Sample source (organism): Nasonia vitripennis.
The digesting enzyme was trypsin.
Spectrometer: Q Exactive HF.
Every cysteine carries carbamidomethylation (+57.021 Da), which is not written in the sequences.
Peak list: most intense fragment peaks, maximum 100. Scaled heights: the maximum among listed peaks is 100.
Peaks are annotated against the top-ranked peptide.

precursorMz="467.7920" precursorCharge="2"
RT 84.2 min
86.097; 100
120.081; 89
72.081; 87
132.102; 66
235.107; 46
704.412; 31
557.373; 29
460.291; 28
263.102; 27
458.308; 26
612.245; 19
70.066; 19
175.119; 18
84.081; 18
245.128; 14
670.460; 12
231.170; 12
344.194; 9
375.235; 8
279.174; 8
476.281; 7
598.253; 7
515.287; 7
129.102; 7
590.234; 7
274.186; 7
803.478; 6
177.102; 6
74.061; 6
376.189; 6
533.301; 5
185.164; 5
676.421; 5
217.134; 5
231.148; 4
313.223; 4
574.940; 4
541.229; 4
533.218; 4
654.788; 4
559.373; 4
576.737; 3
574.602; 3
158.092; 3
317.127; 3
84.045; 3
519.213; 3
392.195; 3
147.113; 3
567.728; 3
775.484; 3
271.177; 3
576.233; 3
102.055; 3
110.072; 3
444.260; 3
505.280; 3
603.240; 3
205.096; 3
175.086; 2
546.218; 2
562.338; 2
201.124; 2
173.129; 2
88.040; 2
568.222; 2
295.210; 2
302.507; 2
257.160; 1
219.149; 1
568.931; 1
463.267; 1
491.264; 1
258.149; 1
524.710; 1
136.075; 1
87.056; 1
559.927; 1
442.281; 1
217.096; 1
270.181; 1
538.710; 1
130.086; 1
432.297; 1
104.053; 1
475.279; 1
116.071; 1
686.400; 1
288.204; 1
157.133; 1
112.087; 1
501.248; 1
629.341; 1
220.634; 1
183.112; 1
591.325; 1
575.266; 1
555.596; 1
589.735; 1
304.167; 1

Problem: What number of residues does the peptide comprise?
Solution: 8 residues.

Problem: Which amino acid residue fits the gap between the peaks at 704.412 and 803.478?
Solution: They sit 99.066 apart, and that matches valine (V) (residue mass 99.068).

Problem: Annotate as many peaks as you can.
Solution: immonium P at 70.066, immonium V at 72.081, immonium K-NH3 at 84.081, immonium L/I at 86.097, immonium F at 120.081, y1 at 132.102, b2-NH3 at 183.112, int. FP-CO at 217.134, y2 at 231.170, int. FP at 245.128, b5++ at 279.174, b3-H2O at 295.210, b3 at 313.223, b6-NH3++ at 344.194, int. FPF at 392.195, a4 at 432.297, b4-H2O at 442.281, b4 at 460.291, int. FPFV at 491.264, int. IFPF at 505.280, a6 at 676.421, b6-H2O at 686.400, b6 at 704.412, a7 at 775.484, b7 at 803.478

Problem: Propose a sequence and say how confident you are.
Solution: KAIFPFVL (near certain, 99%)